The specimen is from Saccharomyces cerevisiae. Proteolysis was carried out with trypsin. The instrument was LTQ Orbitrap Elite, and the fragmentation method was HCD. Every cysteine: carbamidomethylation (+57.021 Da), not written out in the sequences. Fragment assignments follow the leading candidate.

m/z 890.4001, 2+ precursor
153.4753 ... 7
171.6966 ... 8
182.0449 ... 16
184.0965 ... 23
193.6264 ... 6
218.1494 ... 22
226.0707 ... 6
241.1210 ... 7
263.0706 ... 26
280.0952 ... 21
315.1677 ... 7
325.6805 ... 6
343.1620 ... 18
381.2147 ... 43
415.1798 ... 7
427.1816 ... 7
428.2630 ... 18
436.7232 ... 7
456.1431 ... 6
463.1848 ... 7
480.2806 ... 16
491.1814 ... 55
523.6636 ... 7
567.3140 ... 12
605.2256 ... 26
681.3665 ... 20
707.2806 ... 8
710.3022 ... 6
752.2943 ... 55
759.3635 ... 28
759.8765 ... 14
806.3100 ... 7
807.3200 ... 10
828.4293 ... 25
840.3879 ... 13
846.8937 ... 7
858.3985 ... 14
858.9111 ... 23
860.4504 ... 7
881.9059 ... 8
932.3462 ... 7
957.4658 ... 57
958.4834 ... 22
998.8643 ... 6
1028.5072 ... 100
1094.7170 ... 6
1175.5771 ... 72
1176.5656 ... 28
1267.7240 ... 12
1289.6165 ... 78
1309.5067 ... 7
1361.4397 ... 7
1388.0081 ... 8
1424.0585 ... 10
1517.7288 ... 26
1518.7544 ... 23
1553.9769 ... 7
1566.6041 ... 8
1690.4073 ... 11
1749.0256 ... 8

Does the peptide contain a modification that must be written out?
Yes. To report: oxidation on M2 and succinylation on K3.

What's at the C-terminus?
Lysine (K)

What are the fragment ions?
218.1494: y(2), 381.2147: y(3), 480.2806: y(4), 567.3140: y(5), 828.4293: y(7), 957.4658: y(8), 1028.5072: y(9), 1175.5771: y(10), 1289.6165: y(11), 1517.7288: y(12), 759.3635: y(12)++, 263.0706: b(2), 491.1814: b(3), 605.2256: b(4), 752.2943: b(5), 427.1816: b(3)-CH4SO, 806.3100: b(6)-NH3, 463.1848: a(3), 858.3985: parent-CH4SO++, 315.1677: K(succ)N-CO internal, 343.1620: K(succ)N internal

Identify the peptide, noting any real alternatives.
DM(ox)K(succ)NFAEFNSVYAK (strong)

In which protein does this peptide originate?
Protein MMF1, mitochondrial (MMF1, P40185), residues 99 to 112.

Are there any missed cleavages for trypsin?
It has none.

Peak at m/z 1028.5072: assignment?
For m/z 1028.5072, the assignment is y(9): the last 9 residues (AEFNSVYAK), charge 1+.